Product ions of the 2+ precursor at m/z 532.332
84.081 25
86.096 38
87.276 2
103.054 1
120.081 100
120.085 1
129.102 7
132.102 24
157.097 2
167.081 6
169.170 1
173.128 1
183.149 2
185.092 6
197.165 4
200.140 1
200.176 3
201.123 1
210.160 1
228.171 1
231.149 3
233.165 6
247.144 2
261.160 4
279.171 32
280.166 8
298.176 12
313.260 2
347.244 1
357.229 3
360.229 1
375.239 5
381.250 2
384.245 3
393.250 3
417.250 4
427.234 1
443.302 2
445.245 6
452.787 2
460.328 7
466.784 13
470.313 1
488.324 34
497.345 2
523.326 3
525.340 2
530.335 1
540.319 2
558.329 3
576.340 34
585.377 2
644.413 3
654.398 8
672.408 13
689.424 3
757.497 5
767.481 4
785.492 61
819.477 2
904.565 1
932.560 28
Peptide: KVFIPSLFL
How sure: almost certain, 99%
Alternatives: none
Theoretical neutral mass: 1062.6478 Da; Bond coverage: 7 of 8; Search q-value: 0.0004; Protein: BCL2/adenovirus E1B 19 kDa protein-interacting protein 3-like (BNIP3L, O60238); Taxon: Homo sapiens
Annotated peaks: imm. F 120.081, b7 785.492, imm. L/I 86.096, b4 488.324, y5 576.340, y2 279.171, b8 932.560, imm. K-17 84.081, y1 132.102, b8(2+) 466.784, b6 672.408, int. IPS 298.176, b6-18 654.398, int. IPS-18 280.166, a4 460.328, int. PS-18 167.081, int. FIPS 445.245, int. PS 185.092, b3 375.239, a7 757.497, b7-18 767.481, y2-18 261.160, y5-18 558.329, b7(2+) 393.250, y6 689.424, p-18(2+) 523.326, b3-18 357.229, a2 200.176, b7-18(2+) 384.245, a6 644.413, int. VF 247.144, int. PS-28 157.097, b5 585.377, b2 228.171, int. SL-28 173.128, b2-18 210.160, a3 347.244, b4-18 470.313, a8 904.565, int. VFI 360.229, int. SL 201.123

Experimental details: The sample was taken from Homo sapiens. Experimental condition: run type: fraction series; strain: SK-N-MC expressing HLA-A*02:01; material: cells; health: Ewing sarcoma; treatment: interferon gamma; dose: 100 IU/mL; time: 24 h; extract: HLA class I peptides (bb7.2 immunoprecipitation); fraction: 7. No protease was added before measurement. Instrument = Orbitrap Fusion; fragmentation = HCD.